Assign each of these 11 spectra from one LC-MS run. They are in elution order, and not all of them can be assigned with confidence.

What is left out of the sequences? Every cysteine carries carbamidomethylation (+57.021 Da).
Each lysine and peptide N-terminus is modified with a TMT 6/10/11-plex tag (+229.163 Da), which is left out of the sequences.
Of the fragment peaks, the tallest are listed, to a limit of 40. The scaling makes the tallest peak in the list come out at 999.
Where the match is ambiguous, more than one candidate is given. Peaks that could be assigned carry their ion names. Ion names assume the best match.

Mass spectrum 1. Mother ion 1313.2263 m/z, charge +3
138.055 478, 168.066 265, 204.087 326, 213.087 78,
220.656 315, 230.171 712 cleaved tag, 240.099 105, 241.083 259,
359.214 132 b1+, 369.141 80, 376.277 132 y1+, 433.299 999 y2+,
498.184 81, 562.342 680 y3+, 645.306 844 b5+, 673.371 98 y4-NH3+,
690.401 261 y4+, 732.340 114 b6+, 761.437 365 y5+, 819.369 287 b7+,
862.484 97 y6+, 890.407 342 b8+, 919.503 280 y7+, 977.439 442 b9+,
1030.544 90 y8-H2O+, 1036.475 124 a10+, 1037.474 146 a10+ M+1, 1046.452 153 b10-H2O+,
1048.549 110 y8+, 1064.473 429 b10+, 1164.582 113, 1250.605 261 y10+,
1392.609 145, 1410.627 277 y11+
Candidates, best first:
* EGGGDSSASSPTEEEQEQGEM[Oxidation]SACSDEGTAQEGK isolated at M+2	70%
* EGGGDSSASSPTEEEQEQ[Deamidated]GEM[Oxidation]SACSDEGTAQEGK isolated at M+1	15%
* EGGGDSSASSPTEEEQ[Deamidated]EQGEM[Oxidation]SACSDEGTAQEGK isolated at M+1	15%
The 1 Da shift has two readings: isotope or deamidation.
Protein match: MARCKS-related protein (Marcksl1, P28667)
Residues: 111-144

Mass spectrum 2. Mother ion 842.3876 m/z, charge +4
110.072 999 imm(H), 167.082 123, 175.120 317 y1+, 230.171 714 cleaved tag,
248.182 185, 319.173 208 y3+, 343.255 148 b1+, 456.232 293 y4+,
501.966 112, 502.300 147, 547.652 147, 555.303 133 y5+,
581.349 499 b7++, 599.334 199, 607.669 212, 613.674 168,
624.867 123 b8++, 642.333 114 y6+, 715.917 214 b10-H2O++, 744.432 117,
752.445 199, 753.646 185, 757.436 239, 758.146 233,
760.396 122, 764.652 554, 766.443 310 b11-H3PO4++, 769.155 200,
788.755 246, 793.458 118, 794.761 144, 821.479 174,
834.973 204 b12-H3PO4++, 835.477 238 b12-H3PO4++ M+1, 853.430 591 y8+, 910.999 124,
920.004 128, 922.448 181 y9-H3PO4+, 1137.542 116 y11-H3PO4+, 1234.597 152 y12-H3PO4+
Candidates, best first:
* LTSASKDSLST[Phospho]HTS[Phospho]PSQS[Phospho]PNSVHGSR	80%
* LTSASKDSLST[Phospho]HT[Phospho]SPSQS[Phospho]PNSVHGSR	10%
* LTSASKDSLSTHT[Phospho]S[Phospho]PSQS[Phospho]PNSVHGSR	5%
The doubt is over which residue is modified.
Protein match: Rabenosyn-5 (Rbsn, Q80Y56)
Residues: 201-226

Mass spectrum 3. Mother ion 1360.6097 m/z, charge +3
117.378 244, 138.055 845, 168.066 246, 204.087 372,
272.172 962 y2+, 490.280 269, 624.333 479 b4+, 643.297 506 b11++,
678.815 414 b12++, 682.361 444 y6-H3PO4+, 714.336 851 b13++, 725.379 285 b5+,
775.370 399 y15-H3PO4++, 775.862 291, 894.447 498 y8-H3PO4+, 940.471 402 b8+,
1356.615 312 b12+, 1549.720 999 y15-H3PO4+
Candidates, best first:
* EGAHTSGASEEAAAGSSESGSTLQPPSADSTPDVNQS[Phospho]PR isolated at M+1	90%
Protein match: MAP kinase-activating death domain protein (Madd, A2AGQ4)
Residues: 119-157
Order not fixed by the main ion series: E1-H4, S6-A8, S9-E11, A14-S37, P38-R39

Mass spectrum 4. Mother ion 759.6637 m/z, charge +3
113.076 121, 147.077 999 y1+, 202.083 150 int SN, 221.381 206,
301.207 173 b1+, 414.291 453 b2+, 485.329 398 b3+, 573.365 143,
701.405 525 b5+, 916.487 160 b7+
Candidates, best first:
* ALASETNGT[Phospho]DSN[Deamidated]GSNSSNIQ	45%
* ALASETNGT[Phospho]DSNGSN[Deamidated]SSNIQ	10%
* ALASETNGTDSNGSNSS[Phospho]NIQ isolated at M+1	5%
* ALASETNGT[Phospho]DSNGSNSSN[Deamidated]IQ	5%

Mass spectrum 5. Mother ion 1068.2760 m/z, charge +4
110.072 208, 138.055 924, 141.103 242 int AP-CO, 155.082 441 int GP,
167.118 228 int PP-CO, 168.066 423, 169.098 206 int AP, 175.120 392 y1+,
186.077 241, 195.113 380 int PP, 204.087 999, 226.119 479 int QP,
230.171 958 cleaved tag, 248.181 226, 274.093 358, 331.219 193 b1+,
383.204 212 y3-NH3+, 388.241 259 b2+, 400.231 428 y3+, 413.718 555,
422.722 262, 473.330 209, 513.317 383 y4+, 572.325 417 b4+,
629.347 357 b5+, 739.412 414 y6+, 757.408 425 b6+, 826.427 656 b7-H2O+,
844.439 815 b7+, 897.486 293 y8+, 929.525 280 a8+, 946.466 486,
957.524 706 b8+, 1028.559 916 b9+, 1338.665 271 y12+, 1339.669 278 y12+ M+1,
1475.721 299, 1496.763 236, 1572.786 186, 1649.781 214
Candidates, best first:
* TGPSGQSLAPPPPPYRQPPGVPNGPSS[Phospho]PTNESAPELPQR isolated at M+2	40%
* TGPSGQSLAPPPPPY[Phospho]RQPPGVPN[Deamidated]GPSSPTNESAPELPQR isolated at M+1	30%
* TGPSGQSLAPPPPPYRQPPGVPNGPS[Phospho]SPTNESAPELPQR isolated at M+2	10%
* TGPSGQSLAPPPPPY[Phospho]RQPPGVPNGPSSPTNESAPELPQR isolated at M+2	5%
Protein match: WAS/WASL-interacting protein family member 2 (Wipf2, Q6PEV3)
Residues: 241-279

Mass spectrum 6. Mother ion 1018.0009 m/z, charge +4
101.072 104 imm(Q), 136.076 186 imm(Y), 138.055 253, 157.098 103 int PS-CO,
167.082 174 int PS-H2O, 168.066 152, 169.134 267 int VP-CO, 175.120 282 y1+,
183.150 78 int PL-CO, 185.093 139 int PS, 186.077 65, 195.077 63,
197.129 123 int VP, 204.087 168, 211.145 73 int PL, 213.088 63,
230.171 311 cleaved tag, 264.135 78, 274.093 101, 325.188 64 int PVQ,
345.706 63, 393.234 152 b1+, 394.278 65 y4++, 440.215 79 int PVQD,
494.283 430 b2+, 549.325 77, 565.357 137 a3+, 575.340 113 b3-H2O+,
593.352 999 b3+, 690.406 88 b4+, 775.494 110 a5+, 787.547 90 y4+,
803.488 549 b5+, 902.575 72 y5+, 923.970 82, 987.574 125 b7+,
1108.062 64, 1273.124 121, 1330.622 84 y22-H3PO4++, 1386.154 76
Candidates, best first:
* YTVPLPSPVQDSEN[Deamidated]LS[Phospho]GESGSFYEGTDDKVRR	20%
* YTVPLPSPVQDS[Phospho]ENLSGESGSFYEGTDDKVRR isolated at M+1	15%
* YTVPLPSPVQDSENLS[Phospho]GESGSFYEGTDDKVRR isolated at M+1	15%
* YTVPLPSPVQDSENLSGES[Phospho]GSFYEGTDDKVRR isolated at M+1	10%

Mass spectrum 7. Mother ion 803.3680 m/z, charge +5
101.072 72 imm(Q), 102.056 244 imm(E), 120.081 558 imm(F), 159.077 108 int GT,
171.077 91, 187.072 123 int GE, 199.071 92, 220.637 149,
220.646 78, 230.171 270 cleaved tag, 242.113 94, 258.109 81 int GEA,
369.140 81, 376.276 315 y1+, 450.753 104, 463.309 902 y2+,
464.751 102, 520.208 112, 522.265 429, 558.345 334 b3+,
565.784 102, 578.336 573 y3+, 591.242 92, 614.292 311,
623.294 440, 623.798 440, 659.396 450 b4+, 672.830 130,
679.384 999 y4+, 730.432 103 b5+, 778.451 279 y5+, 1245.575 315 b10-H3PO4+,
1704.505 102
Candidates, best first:
* LSQTAS[Phospho]EDSDVFGEADAIQNN[Deamidated]GTSAEDTAVTDSK	60%
* LSQTAS[Phospho]EDSDVFGEADAIQNNGTSAEDTAVTDSK isolated at M+1	10%
* LSQTAS[Phospho]EDSDVFGEADAIQN[Deamidated]NGTSAEDTAVTDSK	10%
The 1 Da shift has two readings: isotope or deamidation.
Protein match: Myelin basic protein (Mbp, P04370)
Residues: 35-68

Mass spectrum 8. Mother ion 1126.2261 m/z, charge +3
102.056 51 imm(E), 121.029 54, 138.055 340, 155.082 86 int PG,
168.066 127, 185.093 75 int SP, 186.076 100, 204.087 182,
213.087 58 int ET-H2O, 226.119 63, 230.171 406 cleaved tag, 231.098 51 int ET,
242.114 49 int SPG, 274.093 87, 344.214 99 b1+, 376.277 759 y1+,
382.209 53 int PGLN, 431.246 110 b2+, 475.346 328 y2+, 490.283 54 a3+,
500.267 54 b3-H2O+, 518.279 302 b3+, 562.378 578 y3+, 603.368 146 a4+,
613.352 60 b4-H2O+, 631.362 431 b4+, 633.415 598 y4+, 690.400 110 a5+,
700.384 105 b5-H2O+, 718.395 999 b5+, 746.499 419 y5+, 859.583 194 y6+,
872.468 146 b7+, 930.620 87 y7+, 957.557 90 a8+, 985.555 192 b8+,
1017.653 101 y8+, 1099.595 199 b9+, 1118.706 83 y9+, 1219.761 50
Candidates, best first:
* NSSLSPGLNTS[Phospho]NGDGSETETTSAILASVK isolated at M+1	30%
* NSSLSPGLNT[Phospho]SN[Deamidated]GDGSETETTSAILASVK	20%
* NSSLSPGLNT[Phospho]SNGDGSETETTSAILASVK isolated at M+1	15%
* NSSLSPGLNTSNGDGS[Phospho]ETETTSAILASVK isolated at M+1	15%
Protein match: Catenin delta-2 (Ctnnd2, O35927)
Residues: 28-56

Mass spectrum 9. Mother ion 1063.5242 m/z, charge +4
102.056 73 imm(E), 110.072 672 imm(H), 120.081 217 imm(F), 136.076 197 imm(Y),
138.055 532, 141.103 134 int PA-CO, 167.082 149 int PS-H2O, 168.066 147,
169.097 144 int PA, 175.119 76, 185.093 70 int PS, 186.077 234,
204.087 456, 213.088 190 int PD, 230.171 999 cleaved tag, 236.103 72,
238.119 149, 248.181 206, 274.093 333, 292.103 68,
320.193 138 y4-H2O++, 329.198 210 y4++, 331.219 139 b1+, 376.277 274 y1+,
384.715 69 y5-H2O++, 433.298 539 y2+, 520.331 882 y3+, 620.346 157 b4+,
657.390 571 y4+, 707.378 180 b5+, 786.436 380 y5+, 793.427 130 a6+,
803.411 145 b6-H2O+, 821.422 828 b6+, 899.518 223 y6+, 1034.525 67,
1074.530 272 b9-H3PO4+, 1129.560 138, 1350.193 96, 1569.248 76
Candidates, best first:
* TTSTSNPSS[Phospho]PAPDWYKDFVTDTDAEVLEHSGK isolated at M+1	65%
* TTSTSNPS[Phospho]SPAPDWYKDFVTDTDAEVLEHSGK isolated at M+1	20%
The doubt is over which residue is modified.
Protein match: Transcriptional regulator ATRX (Atrx, Q61687)
Residues: 1971-2002

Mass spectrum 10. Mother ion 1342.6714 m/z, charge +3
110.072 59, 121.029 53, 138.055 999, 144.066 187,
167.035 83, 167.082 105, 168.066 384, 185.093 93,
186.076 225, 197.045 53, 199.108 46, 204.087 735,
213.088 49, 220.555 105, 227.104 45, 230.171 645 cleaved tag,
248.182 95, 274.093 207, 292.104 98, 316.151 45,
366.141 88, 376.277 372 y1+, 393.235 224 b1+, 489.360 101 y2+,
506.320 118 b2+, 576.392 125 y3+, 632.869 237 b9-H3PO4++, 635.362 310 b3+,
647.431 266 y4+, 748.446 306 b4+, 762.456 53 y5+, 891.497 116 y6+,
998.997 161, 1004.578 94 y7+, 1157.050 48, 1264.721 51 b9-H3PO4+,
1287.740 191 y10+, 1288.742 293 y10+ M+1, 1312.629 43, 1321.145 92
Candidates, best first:
* YLELPPRPS[Phospho]PESSESDWETLDPSVLEDASLK isolated at M+1	85%
Protein match: Late secretory pathway protein AVL9 homolog (Avl9, Q80U56)
Residues: 316-346
Order not fixed by the main ion series: P5-D21, P22-V24

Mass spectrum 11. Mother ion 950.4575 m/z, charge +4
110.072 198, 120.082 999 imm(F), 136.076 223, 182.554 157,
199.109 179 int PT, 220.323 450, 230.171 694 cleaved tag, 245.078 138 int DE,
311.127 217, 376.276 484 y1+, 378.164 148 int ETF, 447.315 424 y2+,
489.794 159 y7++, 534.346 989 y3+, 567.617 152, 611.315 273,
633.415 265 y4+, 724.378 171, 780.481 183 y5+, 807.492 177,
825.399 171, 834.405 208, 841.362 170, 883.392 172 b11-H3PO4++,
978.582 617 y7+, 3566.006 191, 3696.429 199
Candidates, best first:
* M[Oxidation]KES[Phospho]ETFSDSS[Phospho]PIEIIDEFPTFVSAK isolated at M+1	20%
* M[Oxidation]KESETFS[Phospho]DSS[Phospho]PIEIIDEFPTFVSAK isolated at M+1	15%
* M[Oxidation]KESET[Phospho]FSDSS[Phospho]PIEIIDEFPTFVSAK isolated at M+1	15%
* M[Oxidation]KESETFSDS[Phospho]S[Phospho]PIEIIDEFPTFVSAK isolated at M+1	15%
The doubt is over which residue is modified.

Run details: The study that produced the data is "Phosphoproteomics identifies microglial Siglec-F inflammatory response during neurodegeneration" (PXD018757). Biological source: Mus musculus. Sample details: method: TMT labelled, phosphopeptide enrichment, LC-MS/MS. Digestion enzyme: trypsin. Precursors were fragmented using HCD.